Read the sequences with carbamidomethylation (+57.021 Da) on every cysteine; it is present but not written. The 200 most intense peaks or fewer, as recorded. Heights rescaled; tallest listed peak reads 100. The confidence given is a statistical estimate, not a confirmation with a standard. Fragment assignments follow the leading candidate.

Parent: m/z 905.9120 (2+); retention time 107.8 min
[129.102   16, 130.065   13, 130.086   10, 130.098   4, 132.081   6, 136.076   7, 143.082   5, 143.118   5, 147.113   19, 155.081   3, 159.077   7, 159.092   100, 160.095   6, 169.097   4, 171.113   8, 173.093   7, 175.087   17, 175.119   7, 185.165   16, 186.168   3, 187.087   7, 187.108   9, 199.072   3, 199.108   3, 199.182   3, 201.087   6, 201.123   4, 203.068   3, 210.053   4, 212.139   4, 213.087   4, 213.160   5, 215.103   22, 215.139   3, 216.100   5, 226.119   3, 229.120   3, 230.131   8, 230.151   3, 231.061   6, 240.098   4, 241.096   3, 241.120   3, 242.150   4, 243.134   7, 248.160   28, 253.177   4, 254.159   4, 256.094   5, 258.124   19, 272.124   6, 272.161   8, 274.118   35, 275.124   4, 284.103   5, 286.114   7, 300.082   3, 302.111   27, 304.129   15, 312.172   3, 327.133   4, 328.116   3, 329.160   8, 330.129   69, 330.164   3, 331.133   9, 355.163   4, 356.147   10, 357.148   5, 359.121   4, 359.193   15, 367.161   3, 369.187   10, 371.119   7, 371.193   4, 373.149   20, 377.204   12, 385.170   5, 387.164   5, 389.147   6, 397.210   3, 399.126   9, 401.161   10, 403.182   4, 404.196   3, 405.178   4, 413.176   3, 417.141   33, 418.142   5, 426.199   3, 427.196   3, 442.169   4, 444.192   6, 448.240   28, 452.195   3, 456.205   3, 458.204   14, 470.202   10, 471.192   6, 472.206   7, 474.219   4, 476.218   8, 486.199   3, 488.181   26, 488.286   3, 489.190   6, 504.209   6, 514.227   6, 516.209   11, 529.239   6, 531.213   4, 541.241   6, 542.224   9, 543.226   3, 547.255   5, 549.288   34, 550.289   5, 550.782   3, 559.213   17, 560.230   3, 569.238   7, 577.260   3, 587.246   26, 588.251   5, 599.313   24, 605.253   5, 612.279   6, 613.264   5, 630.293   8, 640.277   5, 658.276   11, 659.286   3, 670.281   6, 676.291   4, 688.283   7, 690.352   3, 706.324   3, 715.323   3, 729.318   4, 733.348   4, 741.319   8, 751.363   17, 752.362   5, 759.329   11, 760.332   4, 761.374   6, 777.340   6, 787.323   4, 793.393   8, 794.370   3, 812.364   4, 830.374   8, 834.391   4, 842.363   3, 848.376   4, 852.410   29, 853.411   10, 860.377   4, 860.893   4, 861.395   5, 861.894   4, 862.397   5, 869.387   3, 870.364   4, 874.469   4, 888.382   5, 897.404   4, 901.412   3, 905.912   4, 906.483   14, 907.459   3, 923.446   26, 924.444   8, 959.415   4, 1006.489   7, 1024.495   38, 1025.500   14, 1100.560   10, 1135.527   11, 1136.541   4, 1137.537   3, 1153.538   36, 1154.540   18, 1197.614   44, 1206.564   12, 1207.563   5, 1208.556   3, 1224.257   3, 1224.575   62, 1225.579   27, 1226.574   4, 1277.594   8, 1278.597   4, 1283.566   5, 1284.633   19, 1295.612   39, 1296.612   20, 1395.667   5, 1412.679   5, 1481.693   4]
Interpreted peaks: 147.11: y1 +K; 248.16: y2 +T; 377.20: y3 +E; 448.24: y4 +A; 549.29: y5 +T; 751.36: y6 +W(ox); 852.41: y7 +T; 923.45: y8 +A; 1024.50: y9 +T; 1153.54: y10 +E; 1224.58: y11 +A; 1295.61: y12 +A; 1481.69: y13 +W; 215.10: b2 +VD; 330.13: b3 +D; 516.21: b4 +W; 587.25: b5 +A; 787.32: b7 +AE; 888.38: b8 +T; 959.42: b9 +A; 129.10: y1-H2O; 130.09: y1-NH3; 230.15: y2-H2O; 359.19: y3-H2O; 733.35: y6-H2O; 834.39: y7-H2O; 1006.49: y9-H2O; 1135.53: y10-H2O; 1206.56: y11-H2O; 1277.59: y12-H2O; 569.24: b5-H2O; 640.28: b6-H2O; 870.36: b8-H2O; 187.11: a2; 759.33: a7; 860.38: a8; 897.40: precursor-NH3^2; 905.91: precursor^2; 143.08: AA internal; 155.08: TA-H2O internal; 173.09: TA internal; 201.09: AE internal; 203.07: DD-CO internal; 230.13: WA-CO internal; 231.06: DD internal; 258.12: WA internal; 272.12: AAE internal; 304.13: TW(ox) internal; 329.16: WAA internal; 373.15: DWA internal; 387.16: TW(ox)T-H2O internal; 403.18: ETAT internal; 405.18: TW(ox)T internal; 417.14: DDW internal; 458.20: WAAE internal; 476.22: TATW(ox) internal; 488.18: DDWA internal; 504.21: W(ox)TAE internal; 159.09: immonium W; 160.10: immonium W 13C; 330.16: WAA internal 13C; 331.13: b3 13C; 418.14: DDW internal 13C; 550.29: y5 13C; 588.25: b5 13C; 752.36: y6 13C; 760.33: a7 13C; 853.41: y7 13C; 924.44: y8 13C; 1025.50: y9 13C; 1154.54: y10 13C; 1207.56: y11-H2O 13C; 1208.56: y11-H2O 13C2; 1225.58: y11 13C; 1226.57: y11 13C2; 1278.60: y12-H2O 13C; 1296.61: y12 13C
Candidates, best first:
1. VDDWAAETATW(ox)TAETK (prob. 0.90)
Modifications: oxidation on W11 | Molecular formula: C79H115N19O30 | Theoretical neutral mass: 1809.8057 Da | Error: +2.1 ppm | Explained intensity: 59% | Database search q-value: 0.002 | Protein match: Small ribosomal subunit protein uS2 (rps-0, P46769) | Precursor neutral mass: 1809.809 Da

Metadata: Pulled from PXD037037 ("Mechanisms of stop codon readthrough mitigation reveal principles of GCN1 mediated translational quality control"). Organisms in this study: Caenorhabditis elegans and Homo sapiens. Worm lysates were used for GFP-Trap or UV-crosslinked biotinylated-probe mRNA pull-down. Bound proteins were digested on-bead with the iST kit (trypsin) and measured label-free on a Q Exactive HF. The proteins had been digested by trypsin. The instrument in this experiment was Q Exactive HF; ions were fragmented by HCD.